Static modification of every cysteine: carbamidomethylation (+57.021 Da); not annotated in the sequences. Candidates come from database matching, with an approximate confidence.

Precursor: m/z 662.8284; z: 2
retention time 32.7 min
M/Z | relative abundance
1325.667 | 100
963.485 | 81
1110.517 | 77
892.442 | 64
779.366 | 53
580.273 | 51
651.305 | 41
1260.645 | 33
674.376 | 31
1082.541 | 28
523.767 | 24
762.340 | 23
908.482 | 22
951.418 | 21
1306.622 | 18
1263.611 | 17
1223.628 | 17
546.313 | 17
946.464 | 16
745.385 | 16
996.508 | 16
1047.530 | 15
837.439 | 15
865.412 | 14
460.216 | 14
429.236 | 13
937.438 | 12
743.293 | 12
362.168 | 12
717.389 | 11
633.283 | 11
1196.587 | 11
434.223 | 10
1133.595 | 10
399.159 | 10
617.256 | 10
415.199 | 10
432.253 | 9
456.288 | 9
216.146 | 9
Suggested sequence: TLM[Oxidation]ALQASTMNK 0.99
Modified residues: oxidation on M3; Intensity explained: 49%; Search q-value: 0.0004; Measured neutral mass: 1323.642 Da; Order not fixed by the main ion series: S8-K12
Identified fragments: 362.168 b3 | 415.199 b4-H2O | 460.216 internal M[Oxidation]ALQ | 580.273 y5 | 651.305 y6 | 717.389 a7 | 745.385 b7 | 762.340 y7-NH3 | 779.366 y7 | 892.442 y8 | 946.464 y9-NH3 | 963.485 y9 | 1110.517 y10 | 1223.628 y11

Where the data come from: Enzymatic digestion was performed using trypsin. MS instrument: timsTOF Pro.